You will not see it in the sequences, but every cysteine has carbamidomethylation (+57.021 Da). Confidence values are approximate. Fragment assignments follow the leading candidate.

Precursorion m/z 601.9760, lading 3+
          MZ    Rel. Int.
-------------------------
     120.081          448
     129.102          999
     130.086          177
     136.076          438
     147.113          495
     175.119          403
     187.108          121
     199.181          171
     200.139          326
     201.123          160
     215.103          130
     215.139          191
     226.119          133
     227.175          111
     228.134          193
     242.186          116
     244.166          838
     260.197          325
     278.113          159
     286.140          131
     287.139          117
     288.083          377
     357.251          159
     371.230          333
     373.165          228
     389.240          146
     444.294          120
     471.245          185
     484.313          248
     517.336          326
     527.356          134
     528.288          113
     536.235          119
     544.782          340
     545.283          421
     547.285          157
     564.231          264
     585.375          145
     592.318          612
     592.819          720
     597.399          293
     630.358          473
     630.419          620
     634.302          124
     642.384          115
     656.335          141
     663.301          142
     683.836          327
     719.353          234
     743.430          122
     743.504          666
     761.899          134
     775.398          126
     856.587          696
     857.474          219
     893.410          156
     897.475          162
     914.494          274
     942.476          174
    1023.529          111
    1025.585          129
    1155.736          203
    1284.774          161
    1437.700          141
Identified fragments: 147.113 y1 | 244.166 y2 | 357.251 y3 | 527.356 y5 | 642.384 y6 | 743.430 y7 | 857.474 y8 | 914.494 y9 | 288.083 b3 | 564.231 b5 | 663.301 b6 | 129.102 y1-H2O | 130.086 y1-NH3 | 897.475 y9-NH3 | 536.235 a5 | 286.140 int. GDL | 136.076 immonium Y
Putative peptide: N[+0.9840]GDLYVNLGNTDGIIPK
P(correct): 99%
Modified residues: deamidation on N1; Molecular formula: C79H126N20O28; Calculated monoisotopic mass: 1802.9050 Da; Order not fixed by the main ion series: N1-D3, L4-Y5, N7-L8, G13-I14

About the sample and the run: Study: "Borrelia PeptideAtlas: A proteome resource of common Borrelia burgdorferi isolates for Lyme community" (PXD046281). The biological material was derived from Borreliella burgdorferi. Recorded for this sample: run type: fraction series; strain: B31-5A4; extract: total proteome, high pH reversed-phase fractionation; fraction: fraction 1.